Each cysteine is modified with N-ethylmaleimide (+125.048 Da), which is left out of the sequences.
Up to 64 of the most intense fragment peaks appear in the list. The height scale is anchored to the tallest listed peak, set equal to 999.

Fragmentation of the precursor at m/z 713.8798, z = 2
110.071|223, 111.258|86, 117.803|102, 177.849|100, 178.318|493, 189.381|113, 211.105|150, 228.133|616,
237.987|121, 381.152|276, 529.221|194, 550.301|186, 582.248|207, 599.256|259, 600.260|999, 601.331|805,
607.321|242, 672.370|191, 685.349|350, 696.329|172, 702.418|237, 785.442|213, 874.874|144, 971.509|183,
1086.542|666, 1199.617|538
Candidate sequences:
1) VQIDGELAPGVNSK, fairly high, 90%
PTMs: none | Precursor mass error: -0.9 ppm | Matched intensity: 43% | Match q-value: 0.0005 | Precursor neutral mass: 1425.745 Da | Residues whose order the peaks leave open: V1-Q2, G5-E6, P9-K14
Peak annotations: 601.331 is y(6), 672.370 is y(7), 785.442 is y(8), 971.509 is y(10), 1086.542 is y(11), 1199.617 is y(12), 228.133 is b(2), 211.105 is b(2)-NH3

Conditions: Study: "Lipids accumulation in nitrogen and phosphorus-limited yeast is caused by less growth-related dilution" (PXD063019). The study covers Yarrowia lipolytica and Rhodotorula toruloides. Conditions of this sample: strain: IFO0880; material: cells; method: label-free data-dependent acquisition, Orbitrap Fusion Lumos. Protease for the digest: trypsin. The fragments were produced by HCD.